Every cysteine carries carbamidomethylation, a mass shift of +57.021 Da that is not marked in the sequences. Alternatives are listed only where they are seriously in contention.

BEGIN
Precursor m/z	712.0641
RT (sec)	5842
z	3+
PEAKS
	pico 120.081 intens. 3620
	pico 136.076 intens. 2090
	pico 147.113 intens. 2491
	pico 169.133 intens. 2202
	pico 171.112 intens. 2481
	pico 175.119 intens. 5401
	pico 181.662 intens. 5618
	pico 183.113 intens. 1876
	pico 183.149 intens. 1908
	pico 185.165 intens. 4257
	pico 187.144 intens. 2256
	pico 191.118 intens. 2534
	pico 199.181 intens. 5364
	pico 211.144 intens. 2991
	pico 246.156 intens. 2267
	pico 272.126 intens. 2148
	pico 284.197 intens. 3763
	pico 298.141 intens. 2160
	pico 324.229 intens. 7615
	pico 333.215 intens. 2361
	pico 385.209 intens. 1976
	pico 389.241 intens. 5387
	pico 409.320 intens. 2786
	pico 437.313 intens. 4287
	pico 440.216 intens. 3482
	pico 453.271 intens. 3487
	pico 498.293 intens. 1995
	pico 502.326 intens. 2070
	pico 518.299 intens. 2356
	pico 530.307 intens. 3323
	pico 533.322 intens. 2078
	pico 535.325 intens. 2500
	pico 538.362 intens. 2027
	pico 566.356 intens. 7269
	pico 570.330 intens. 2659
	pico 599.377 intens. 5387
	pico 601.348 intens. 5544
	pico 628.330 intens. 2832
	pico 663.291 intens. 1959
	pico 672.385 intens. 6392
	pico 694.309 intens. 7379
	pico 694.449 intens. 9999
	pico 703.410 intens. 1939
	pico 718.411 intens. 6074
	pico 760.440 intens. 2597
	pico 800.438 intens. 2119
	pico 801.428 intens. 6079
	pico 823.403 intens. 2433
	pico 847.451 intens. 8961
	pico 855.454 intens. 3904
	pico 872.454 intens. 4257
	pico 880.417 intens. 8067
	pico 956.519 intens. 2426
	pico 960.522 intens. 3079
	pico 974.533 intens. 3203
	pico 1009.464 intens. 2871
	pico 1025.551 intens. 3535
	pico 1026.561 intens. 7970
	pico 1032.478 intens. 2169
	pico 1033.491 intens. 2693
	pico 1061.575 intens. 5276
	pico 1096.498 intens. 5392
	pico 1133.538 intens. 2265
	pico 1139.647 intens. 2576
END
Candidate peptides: {"QPIPVPAGVDVTIEGQSISVK": "99%"}
PTMs: none
Theoretical neutral mass: 2133.1681 Da
Precursor error: +1.1 ppm
Cleavages seen: 11 of 20
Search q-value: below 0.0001
Taxon: Mycobacterium tuberculosis
Measured neutral mass: 2133.170 Da
Matched peaks: 147.113 (y1), 333.215 (y3), 518.299 (b5-NH3), 533.322 (y5), 535.325 (b5), 703.410 (b7), 718.411 (y7), 760.440 (b8), 800.438 (y16^2), 847.451 (y8), 956.519 (b10-H2O), 960.522 (y9), 974.533 (b10), 1061.575 (y10)
Another precursor seems to contribute: LIDGVWTDVTCAEAANQIR, charge 3, m/z 711.35; its peaks: 175.119 (y1), 498.293 (b5), 530.307 (y4), 801.428 (y7), 872.454 (y8), 1133.538 (y10)

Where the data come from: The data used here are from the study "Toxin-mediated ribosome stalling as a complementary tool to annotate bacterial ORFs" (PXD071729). In terms of species, the sample is from Mycobacterium tuberculosis H37Rv. The digesting enzyme was trypsin. Instrument for these spectra: Orbitrap Eclipse.